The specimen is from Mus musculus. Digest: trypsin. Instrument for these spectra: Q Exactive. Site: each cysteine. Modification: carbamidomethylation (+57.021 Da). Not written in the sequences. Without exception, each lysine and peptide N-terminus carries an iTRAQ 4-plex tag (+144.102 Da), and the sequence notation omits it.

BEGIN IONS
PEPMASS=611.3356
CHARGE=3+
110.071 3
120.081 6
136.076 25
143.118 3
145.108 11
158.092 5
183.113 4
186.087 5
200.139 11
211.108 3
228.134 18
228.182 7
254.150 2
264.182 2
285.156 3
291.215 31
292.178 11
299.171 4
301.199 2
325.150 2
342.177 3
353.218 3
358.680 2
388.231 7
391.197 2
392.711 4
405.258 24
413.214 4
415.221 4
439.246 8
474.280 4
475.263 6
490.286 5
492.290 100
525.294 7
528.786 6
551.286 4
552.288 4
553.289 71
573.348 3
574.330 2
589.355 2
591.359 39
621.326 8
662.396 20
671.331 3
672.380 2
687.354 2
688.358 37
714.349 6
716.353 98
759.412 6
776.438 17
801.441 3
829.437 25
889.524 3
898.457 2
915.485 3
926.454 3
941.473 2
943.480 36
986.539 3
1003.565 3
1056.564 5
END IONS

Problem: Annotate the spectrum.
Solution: 291.215 [y1 +K] | 405.258 [y2 +N] | 492.290 [y3 +S] | 591.359 [y4 +V] | 662.396 [y5 +A] | 776.438 [y6 +N] | 889.524 [y7 +L] | 1003.565 [y8 +N] | 292.178 [b1 +F] | 439.246 [b2 +F] | 553.289 [b3 +N] | 716.353 [b4 +Y] | 829.437 [b5 +I] | 943.480 [b6 +N] | 1056.564 [b7 +L] | 388.231 [y2-NH3] | 474.280 [y3-H2O] | 475.263 [y3-NH3] | 573.348 [y4-H2O] | 574.330 [y4-NH3] | 759.412 [y6-NH3] | 986.539 [y8-NH3] | 926.454 [b6-NH3] | 264.182 [a1] | 525.294 [a3] | 688.358 [a4] | 801.441 [a5] | 915.485 [a6] | 158.092 [int(NA-CO)] | 186.087 [int(NA)] | 200.139 [int(IN-CO)] | 228.134 [int(IN)] | 285.156 [int(NAV)] | 299.171 [int(LNA)] | 342.177 [int(NLN)] | 391.197 [int(NYI)] | 413.214 [int(NLNA)] | 120.081 [immonium F] | 136.076 [immonium Y] | 145.108 [whole tag]

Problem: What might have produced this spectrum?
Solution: FFNYINLNAVSNK
Chance of being right: 99%

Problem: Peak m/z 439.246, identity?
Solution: The signal at m/z 439.246 is annotated b2: the first 2 residues (FF), charge 1+.

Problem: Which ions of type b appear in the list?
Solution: b1, b2, b3, b4, b5, b6 and b7.